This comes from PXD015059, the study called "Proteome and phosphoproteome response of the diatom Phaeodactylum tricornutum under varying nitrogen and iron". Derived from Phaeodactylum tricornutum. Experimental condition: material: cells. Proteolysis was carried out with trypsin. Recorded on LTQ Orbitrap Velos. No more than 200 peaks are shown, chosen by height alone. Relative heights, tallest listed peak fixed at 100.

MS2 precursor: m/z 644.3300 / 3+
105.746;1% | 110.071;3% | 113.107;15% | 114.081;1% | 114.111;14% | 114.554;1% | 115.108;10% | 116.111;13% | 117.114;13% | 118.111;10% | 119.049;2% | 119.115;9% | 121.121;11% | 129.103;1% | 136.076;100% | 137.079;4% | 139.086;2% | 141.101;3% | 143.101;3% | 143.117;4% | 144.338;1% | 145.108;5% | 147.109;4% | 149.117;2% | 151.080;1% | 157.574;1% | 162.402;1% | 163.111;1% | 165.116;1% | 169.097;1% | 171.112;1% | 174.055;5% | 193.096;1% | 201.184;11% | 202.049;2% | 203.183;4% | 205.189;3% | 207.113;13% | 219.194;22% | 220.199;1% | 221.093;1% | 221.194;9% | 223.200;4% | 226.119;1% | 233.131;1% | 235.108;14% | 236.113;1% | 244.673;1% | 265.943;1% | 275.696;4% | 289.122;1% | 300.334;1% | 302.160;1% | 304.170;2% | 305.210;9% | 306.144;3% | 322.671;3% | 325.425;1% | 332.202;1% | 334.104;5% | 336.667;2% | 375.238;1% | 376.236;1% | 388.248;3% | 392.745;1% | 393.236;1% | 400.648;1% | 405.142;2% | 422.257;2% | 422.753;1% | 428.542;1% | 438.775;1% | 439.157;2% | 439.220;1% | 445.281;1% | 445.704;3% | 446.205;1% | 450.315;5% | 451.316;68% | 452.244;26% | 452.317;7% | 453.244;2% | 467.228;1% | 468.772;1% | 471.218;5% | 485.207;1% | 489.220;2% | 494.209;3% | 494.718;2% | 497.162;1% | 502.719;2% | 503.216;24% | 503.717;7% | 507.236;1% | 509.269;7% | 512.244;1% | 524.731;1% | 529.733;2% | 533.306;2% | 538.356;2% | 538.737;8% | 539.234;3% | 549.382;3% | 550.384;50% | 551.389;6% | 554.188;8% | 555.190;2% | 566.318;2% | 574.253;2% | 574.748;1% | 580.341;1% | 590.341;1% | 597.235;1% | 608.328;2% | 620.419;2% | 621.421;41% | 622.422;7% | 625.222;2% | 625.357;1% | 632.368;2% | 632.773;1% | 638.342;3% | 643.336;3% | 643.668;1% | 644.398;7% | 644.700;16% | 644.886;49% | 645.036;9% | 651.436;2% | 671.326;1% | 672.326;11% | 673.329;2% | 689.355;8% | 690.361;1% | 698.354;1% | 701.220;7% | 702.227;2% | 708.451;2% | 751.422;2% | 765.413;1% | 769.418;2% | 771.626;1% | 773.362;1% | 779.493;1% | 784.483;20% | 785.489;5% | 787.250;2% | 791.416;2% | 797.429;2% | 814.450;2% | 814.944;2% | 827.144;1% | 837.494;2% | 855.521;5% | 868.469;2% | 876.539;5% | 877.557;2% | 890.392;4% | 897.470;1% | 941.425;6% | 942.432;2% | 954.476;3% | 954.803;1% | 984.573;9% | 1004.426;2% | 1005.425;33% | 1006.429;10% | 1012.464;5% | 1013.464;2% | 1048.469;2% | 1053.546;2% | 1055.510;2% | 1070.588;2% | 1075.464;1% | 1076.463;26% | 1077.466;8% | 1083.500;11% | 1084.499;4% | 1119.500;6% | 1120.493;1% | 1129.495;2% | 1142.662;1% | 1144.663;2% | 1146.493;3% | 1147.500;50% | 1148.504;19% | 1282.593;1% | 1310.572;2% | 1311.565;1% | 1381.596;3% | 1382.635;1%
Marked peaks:
ion	m/z
reporter	113.107
reporter	114.111
reporter	115.108
reporter	116.111
reporter	117.114
reporter	118.111
reporter	119.115
reporter	121.121
immonium Y	136.076
immonium Y iso1	137.079
AV-CO internal	143.117
AV internal	171.112
GY-CO internal	193.096
AY-CO internal	207.113
GY internal	221.093
AY internal	235.108
AY internal iso1	236.113
y2++	275.696
tag ion	305.210
AAY internal	306.144
W[+31.9898]D internal	334.104
y4++	392.745
W[+31.9898]DA internal	405.142
GYW[+31.9898] internal	439.157
y1	451.316
b1	452.244
y1 iso1	452.317
b1 iso1	453.244
YW[+31.9898]D internal	497.162
b2	509.269
y2	550.384
y2 iso1	551.389
GYW[+31.9898]D internal	554.188
GYW[+31.9898]D internal iso1	555.190
b3-CH4SO	608.328
y3	621.421
y3 iso1	622.422
b3	672.326
b3 iso1	673.329
y4	784.483
y4 iso1	785.489
y5	855.521
b4	890.392
b5-CH4SO	941.425
b5-CH4SO iso1	942.432
b5	1005.425
b5 iso1	1006.429
b6-CH4SO	1012.464
b6-CH4SO iso1	1013.464
a6	1048.469
b6	1076.463
b6 iso1	1077.466
b7-CH4SO	1083.500
b7-CH4SO iso1	1084.499
a7	1119.500
b7-H2O	1129.495
b7	1147.500
b7 iso1	1148.504
b8	1310.572
b8 iso1	1311.565
b9	1381.596
Sequence: [+304.2054]-M[+15.9949]GYW[+31.9898]DAAYAVK[+304.2054]
Certainty: 90%
Molecular formula: C74[13C]14H131N19[15N]2O25S
Theoretical neutral mass: 1929.9756 Da
Precursor mass error: -3.8 ppm
Bonds covered: 10 of 10
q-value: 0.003
Source protein: Ribulose bisphosphate carboxylase large chain (rbcL, Q9TK52)
Position in protein: 26-36